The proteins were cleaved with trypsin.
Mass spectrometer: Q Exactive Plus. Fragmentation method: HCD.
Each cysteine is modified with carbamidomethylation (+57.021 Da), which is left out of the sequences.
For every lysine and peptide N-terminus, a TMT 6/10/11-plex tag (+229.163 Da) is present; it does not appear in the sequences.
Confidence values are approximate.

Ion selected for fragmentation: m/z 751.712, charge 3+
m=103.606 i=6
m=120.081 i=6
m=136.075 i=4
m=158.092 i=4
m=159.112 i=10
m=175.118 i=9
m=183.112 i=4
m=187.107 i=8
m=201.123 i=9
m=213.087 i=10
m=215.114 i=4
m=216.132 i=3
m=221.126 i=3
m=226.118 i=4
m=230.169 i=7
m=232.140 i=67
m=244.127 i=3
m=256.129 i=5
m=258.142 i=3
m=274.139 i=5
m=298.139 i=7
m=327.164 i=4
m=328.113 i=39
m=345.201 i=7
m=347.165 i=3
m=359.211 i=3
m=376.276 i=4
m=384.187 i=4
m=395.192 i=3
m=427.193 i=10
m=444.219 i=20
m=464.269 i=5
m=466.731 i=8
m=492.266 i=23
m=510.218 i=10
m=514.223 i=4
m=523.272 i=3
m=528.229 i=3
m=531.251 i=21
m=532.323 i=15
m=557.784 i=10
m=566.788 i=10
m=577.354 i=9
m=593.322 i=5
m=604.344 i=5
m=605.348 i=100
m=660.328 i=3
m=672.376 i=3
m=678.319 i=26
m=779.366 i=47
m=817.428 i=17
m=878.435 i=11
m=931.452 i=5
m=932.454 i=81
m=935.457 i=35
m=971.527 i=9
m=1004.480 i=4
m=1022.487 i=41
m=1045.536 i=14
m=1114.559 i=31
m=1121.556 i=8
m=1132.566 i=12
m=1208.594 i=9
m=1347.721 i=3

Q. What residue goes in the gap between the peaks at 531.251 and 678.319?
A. The spacing comes out at 147.068. That corresponds to phenylalanine (F), residue mass 147.068.

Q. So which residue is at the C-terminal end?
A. Arginine [R].

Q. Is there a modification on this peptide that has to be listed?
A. The answer is no.

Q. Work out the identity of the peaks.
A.
175.118,y1
232.140,y2
347.165,y3
444.219,y4
531.251,y5
678.319,y6
779.366,y7
878.435,y8
935.457,y9
1022.487,y10
1121.556,y11
1208.594,y12
492.266,b2
605.348,b3
817.428,b5
932.454,b6
1045.536,b7
1132.566,b8
158.092,y1-NH3
215.114,y2-NH3
427.193,y4-NH3
514.223,y5-NH3
1004.480,y10-H2O
1114.559,b8-H2O
464.269,a2
577.354,a3
159.112,int SV-CO
183.112,int IS-H2O
187.107,int SV
201.123,int IS
213.087,int PD
226.118,int VSG-H2O
244.127,int VSG
256.129,int SVS-H2O
258.142,int GVT
274.139,int SVS
328.113,int PDD
528.229,int PDDIS
120.081,imm F
230.169,cleaved tag

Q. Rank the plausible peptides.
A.
  DFLPDDISVSGVTFSPDGR | 99%

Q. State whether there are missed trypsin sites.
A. None.

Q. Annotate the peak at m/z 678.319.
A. m/z 678.319: y6, the last 6 residues (FSPDGR), charge 1+.

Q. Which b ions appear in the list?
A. b2, b3, b5, b6, b7 and b8.